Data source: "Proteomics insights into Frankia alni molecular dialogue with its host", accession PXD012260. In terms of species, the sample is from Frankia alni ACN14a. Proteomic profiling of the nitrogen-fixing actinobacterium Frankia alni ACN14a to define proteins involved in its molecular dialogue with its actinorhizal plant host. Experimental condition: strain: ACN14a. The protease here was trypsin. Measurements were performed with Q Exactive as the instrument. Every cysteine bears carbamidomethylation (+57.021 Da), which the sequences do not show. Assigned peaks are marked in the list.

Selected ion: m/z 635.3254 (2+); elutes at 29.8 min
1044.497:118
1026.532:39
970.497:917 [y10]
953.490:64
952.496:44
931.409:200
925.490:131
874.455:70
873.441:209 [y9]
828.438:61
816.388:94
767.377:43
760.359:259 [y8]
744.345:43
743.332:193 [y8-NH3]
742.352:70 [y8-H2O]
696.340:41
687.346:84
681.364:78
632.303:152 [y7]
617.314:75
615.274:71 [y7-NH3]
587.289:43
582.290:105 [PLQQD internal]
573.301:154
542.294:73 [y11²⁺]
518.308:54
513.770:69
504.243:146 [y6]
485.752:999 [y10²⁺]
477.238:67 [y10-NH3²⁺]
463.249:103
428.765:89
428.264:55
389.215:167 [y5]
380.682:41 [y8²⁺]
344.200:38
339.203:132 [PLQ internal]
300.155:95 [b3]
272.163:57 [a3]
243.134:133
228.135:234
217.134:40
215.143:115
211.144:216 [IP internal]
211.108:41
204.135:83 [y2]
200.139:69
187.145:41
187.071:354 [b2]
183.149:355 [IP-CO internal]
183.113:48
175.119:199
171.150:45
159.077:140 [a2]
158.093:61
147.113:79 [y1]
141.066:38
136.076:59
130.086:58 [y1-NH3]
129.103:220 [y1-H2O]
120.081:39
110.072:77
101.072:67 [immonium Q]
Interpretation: DAIPLQQDGGAGK [secure]
Bonds covered: 9 of 12 | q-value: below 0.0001 | Taxon: Frankia alni
Probable co-eluting peptide: LNIDENPETAR, 2+, precursor 636.31. Ions: y1 175.119, b2 228.135, y5 573.301, y6 687.346, y7 816.388, y8 931.409, y9 1044.497